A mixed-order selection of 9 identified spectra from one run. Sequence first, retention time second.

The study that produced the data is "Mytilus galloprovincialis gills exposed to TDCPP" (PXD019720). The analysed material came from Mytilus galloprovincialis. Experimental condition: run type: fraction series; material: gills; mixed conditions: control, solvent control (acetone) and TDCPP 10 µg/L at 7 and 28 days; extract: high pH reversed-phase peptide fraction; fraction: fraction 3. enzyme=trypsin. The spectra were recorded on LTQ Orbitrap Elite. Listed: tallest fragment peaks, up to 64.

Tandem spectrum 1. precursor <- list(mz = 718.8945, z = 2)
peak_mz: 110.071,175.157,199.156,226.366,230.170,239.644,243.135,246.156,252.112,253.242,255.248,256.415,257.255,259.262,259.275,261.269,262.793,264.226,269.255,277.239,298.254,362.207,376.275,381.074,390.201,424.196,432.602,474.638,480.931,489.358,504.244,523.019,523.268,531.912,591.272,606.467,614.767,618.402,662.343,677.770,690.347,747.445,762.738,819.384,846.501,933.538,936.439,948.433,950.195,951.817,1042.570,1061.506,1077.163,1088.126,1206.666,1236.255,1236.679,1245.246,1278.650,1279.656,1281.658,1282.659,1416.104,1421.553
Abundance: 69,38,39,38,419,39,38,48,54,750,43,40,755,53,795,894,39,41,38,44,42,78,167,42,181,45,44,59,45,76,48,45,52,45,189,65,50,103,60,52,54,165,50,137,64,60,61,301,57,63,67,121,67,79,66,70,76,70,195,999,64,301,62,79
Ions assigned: tag ion at 230.170; a1 at 362.207; y1 at 376.275; b1 at 390.201; y2 at 489.358; b2 at 504.244; b3 at 591.272; y3 at 618.402; b4 at 690.347; y4 at 747.445; b5 at 819.384; y5 at 846.501; y6 at 933.538; b6 at 948.433; b7 at 1061.506
Best match: [TMT6plex]-C[Carbamidomethyl]NSVEEIK[TMT6plex]
Conf.: near certain
RT: 79.2 min

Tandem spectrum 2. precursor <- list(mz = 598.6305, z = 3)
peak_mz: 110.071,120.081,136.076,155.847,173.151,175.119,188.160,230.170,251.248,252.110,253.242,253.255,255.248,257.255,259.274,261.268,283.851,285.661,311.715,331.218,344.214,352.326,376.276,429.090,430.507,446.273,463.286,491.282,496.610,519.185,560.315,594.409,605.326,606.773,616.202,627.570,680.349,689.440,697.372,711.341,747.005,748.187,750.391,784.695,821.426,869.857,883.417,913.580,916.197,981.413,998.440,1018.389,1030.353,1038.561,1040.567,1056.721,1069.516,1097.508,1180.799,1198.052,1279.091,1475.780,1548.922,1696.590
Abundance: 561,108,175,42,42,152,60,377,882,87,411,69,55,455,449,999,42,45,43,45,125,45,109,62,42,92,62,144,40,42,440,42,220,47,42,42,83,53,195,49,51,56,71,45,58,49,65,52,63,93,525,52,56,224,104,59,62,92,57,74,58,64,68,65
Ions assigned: immonium H at 110.071; immonium F at 120.081; immonium Y at 136.076; y1 at 175.119; tag ion at 230.170; b1 at 344.214; y4 at 446.273; a2 at 463.286; b2 at 491.282; y5 at 560.315; b3 at 605.326; y6-NH3 at 680.349; y6 at 697.372; b5 at 883.417; b6-NH3 at 981.413; b6 at 998.440; a7 at 1069.516; b7 at 1097.508
Best match: [TMT6plex]-NFNYDDVHNVTAR
Conf.: near certain
RT: 89.0 min

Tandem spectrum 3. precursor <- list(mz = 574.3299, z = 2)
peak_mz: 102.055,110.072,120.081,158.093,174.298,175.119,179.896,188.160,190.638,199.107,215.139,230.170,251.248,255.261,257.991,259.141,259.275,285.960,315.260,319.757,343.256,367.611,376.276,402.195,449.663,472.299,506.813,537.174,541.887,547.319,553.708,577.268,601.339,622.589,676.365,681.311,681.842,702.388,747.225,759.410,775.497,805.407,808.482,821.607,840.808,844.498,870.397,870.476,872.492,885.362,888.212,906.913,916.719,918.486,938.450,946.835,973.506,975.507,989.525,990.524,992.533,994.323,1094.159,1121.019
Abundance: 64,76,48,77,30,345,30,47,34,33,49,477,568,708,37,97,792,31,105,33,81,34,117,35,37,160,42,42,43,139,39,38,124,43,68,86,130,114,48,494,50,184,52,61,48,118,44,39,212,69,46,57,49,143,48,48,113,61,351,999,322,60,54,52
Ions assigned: immonium E at 102.055; y1-NH3 at 158.093; y1 at 175.119; tag ion at 230.170; y2-NH3 at 259.141; a1 at 315.260; b1 at 343.256; b2 at 472.299; y5 at 547.319; b3 at 601.339; y6 at 676.365; b4 at 702.388; b5 at 759.410; y7 at 805.407; a6 at 844.498; b6 at 872.492
Best match: [TMT6plex]-LEETGLTR
Conf.: near certain
RT: 83.2 min

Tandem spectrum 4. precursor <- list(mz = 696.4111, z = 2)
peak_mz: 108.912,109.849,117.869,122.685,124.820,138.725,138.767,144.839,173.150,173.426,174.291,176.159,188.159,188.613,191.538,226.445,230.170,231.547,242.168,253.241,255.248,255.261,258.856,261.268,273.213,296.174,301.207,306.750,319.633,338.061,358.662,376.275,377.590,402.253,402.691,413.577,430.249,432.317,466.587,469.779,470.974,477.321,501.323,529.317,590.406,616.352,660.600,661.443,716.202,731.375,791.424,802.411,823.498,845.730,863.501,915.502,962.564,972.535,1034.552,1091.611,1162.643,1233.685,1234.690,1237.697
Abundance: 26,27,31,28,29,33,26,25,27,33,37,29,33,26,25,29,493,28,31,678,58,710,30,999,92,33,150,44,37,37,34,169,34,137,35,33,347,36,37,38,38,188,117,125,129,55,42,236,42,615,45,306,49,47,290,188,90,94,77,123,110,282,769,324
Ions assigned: tag ion at 230.170; a1 at 273.213; b1 at 301.207; y1 at 376.275; a2 at 402.253; b2 at 430.249; y2 at 477.321; a3 at 501.323; b3 at 529.317; y3 at 590.406; b4 at 616.352; y4 at 661.443; b5 at 731.375; b6 at 802.411; y6 at 863.501; b7 at 915.502; y7 at 962.564; y8 at 1091.611
Best match: [TMT6plex]-AEVSDALTK[TMT6plex]
Conf.: near certain
RT: 97.8 min

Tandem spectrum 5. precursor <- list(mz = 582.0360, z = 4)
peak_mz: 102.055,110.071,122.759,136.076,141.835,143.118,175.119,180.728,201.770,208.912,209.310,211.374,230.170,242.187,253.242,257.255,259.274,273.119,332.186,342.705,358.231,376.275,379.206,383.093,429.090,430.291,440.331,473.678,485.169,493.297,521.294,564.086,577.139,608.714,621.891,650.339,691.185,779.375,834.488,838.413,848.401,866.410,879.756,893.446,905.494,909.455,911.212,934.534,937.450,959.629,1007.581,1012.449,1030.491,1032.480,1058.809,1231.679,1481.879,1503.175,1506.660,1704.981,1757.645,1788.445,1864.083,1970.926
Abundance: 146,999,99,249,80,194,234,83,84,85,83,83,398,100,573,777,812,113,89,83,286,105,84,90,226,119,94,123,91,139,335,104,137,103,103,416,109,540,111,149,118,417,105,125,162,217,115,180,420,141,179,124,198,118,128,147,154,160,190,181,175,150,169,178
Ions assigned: immonium E at 102.055; immonium H at 110.071; immonium Y at 136.076; y1 at 175.119; tag ion at 230.170; y2-NH3 at 273.119; b1 at 358.231; a2 at 493.297; b2 at 521.294; b3 at 650.339; b4 at 779.375; y12++ at 838.413; b5-H2O at 848.401; b5 at 866.410; y5 at 905.494; a6 at 909.455; b6 at 937.450
Best match: [TMT6plex]-QYEESAHM[Oxidation]AQEEK[TMT6plex]DR
Conf.: near certain
RT: 50.3 min

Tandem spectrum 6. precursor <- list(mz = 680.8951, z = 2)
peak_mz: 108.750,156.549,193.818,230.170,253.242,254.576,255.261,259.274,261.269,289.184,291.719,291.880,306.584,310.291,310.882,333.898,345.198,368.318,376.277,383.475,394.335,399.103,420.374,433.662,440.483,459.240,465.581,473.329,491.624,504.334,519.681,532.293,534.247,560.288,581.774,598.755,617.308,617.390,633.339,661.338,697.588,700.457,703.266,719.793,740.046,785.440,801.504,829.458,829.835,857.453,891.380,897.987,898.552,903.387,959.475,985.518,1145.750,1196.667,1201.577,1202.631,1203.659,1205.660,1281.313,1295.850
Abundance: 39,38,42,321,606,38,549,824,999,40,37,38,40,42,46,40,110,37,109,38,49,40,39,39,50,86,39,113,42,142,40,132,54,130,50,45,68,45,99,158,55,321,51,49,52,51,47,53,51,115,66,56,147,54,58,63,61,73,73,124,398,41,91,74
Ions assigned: tag ion at 230.170; b1 at 345.198; y1 at 376.277; b2 at 459.240; y2 at 504.334; a3 at 532.293; b3 at 560.288; a4 at 633.339; b4 at 661.338; y4 at 700.457; y5 at 801.504; a6 at 829.458; b6 at 857.453; b7 at 985.518
Best match: [TMT6plex]-DNTTPVQK[TMT6plex]
Conf.: near certain
RT: 57.6 min

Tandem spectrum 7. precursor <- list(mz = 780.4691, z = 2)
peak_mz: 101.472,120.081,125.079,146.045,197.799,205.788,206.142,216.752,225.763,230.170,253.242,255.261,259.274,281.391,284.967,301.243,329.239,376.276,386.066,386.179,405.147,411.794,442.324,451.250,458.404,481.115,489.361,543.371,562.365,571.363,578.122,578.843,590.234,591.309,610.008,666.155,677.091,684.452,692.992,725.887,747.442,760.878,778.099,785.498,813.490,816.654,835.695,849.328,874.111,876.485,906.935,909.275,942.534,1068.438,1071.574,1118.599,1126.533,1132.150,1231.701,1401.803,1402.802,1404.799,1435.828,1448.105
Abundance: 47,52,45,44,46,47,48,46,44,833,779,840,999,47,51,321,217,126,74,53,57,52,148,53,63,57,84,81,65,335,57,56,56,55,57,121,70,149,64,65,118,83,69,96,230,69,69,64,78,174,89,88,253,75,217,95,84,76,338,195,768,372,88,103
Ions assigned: tag ion at 230.170; a1 at 301.243; b1 at 329.239; y1 at 376.276; b2 at 442.324; y2 at 489.361; a3 at 543.371; b3 at 571.363; b4 at 684.452; y4 at 747.442; a5 at 785.498; b5 at 813.490; y5 at 876.485; b6 at 942.534; b7 at 1071.574; y7 at 1118.599; y8 at 1231.701
Best match: [TMT6plex]-VLELEEELK[TMT6plex]
Conf.: very likely
RT: 161.0 min

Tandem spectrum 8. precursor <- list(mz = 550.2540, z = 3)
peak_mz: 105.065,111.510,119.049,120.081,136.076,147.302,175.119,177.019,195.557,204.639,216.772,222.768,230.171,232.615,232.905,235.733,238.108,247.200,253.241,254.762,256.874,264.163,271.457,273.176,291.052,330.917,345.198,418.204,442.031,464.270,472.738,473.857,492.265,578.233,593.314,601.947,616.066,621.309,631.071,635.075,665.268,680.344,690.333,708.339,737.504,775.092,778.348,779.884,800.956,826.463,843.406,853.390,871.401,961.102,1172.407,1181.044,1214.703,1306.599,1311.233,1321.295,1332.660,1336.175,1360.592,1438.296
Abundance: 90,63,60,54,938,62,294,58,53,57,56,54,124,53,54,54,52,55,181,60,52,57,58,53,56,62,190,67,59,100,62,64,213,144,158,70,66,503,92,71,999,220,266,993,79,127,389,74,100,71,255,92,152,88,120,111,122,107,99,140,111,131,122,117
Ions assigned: immonium F at 120.081; immonium Y at 136.076; y1 at 175.119; tag ion at 230.171; b1 at 345.198; y3 at 418.204; a2 at 464.270; b2 at 492.265; y4 at 578.233; a3 at 593.314; b3 at 621.309; y5 at 665.268; a4 at 680.344; b4-H2O at 690.333; b4 at 708.339; y6 at 778.348; a5 at 843.406; b5-H2O at 853.390; b5 at 871.401
Best match: [TMT6plex]-DFESYISC[Carbamidomethyl]QDR
Conf.: near certain
RT: 124.9 min

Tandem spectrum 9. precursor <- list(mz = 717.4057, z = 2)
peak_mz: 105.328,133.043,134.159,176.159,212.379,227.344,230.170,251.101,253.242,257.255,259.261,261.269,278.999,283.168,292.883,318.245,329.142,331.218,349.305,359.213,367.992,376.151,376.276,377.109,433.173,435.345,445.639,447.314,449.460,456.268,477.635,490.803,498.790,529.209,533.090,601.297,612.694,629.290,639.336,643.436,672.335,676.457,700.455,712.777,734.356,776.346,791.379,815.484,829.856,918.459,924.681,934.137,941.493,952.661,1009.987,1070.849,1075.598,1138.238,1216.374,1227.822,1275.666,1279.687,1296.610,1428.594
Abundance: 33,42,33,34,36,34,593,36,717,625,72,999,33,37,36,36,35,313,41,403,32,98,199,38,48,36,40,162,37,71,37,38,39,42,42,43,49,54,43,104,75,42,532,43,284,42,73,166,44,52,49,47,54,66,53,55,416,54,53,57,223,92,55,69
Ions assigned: tag ion at 230.170; a1 at 331.218; b1 at 359.213; internal-PYD at 376.151; y1 at 376.276; internal-PYDG at 433.173; y2 at 447.314; b2 at 456.268; internal-PYDGPV at 629.290; y4 at 643.436; y5 at 700.455; b4 at 734.356; b5 at 791.379; y6 at 815.484; y8 at 1075.598
Best match: [TMT6plex]-EPYDGPVAK[TMT6plex]
Conf.: near certain
RT: 87.2 min